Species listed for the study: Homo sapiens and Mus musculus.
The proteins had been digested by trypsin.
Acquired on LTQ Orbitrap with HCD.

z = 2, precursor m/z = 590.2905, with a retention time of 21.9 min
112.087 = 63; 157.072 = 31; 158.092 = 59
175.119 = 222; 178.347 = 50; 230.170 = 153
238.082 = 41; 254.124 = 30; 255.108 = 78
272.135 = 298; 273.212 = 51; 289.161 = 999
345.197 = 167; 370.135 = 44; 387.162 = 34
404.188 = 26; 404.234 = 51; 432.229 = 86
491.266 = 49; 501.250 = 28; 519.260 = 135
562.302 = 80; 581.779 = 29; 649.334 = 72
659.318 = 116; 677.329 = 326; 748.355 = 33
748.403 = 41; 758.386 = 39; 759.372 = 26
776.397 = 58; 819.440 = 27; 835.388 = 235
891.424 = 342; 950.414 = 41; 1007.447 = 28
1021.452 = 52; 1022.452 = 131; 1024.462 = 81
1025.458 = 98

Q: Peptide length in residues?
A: Peptide length = 9 residues.

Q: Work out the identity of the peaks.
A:
- y1, 175.119
- y2, 289.161
- y3, 404.188
- y7, 748.355
- y8, 835.388
- b1, 345.197
- b2, 432.229
- b3, 519.260
- b5, 677.329
- b6, 776.397
- b7, 891.424
- y1-NH3, 158.092
- y2-NH3, 272.135
- y3-NH3, 387.162
- b3-H2O, 501.250
- b5-H2O, 659.318
- b6-H2O, 758.386
- a2, 404.234
- a3, 491.266
- a5, 649.334
- a6, 748.403
- parent-NH3^2+, 581.779
- imm R-NH3, 112.087
- cleaved tag, 230.170

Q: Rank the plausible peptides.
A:
#1 [TMT6plex]-DSSASVDNR - 99%

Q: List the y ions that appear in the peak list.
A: y1, y2, y3, y7 and y8.